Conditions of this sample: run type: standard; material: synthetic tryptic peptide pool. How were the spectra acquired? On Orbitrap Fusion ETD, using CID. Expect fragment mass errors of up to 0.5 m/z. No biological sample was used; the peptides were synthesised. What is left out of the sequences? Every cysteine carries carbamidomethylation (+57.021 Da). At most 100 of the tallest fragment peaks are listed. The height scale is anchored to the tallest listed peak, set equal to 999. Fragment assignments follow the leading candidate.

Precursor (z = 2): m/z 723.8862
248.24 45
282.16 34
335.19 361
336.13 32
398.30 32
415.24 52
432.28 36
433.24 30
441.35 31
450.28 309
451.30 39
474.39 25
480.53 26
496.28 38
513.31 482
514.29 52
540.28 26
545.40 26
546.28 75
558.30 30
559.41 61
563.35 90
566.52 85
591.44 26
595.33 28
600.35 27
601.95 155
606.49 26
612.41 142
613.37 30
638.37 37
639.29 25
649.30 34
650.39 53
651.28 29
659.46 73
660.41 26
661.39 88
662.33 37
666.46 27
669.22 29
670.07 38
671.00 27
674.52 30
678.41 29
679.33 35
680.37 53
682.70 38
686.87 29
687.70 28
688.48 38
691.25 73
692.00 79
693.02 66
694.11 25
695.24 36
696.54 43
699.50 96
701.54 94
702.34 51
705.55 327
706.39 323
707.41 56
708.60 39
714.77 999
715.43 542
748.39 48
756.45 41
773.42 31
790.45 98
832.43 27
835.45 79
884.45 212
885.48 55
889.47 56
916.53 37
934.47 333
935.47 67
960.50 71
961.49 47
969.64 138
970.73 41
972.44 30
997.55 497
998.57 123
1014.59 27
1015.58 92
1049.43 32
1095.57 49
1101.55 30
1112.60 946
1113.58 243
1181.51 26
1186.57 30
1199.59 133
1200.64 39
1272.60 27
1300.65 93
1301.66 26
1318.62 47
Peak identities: 248.24 y_2, 335.19 y_3, 450.28 y_4, 563.35 y_5, 748.39 y_7, 835.45 y_8, 934.47 y_9, 398.30 b_3, 513.31 b_4, 612.41 b_5, 699.50 b_6, 756.45 b_7, 884.45 b_8, 997.55 b_9, 1112.60 b_10, 1199.59 b_11, 1300.65 b_12, 432.28 y_4-H2O, 545.40 y_5-H2O, 546.28 y_5-NH3, 916.53 y_9-H2O, 496.28 b_4-NH3, 595.33 b_5-NH3, 1095.57 b_10-NH3, 1181.51 b_11-H2O, 969.64 a_9, 714.77 parent-H2O(2+), 451.30 y_4 iso1, 514.29 b_4 iso1, 613.37 b_5 iso1, 885.48 b_8 iso1, 935.47 y_9 iso1, 998.57 b_9 iso1, 1113.58 b_10 iso1, 1200.64 b_11 iso1, 1301.66 b_12 iso1
Peptide candidates:
1) RLQDVSGQLN[Deamidated]STK (99%)
Mods: deamidation on N10 | Error: +7.2 ppm | Order not shown by the fragments: R1-Q3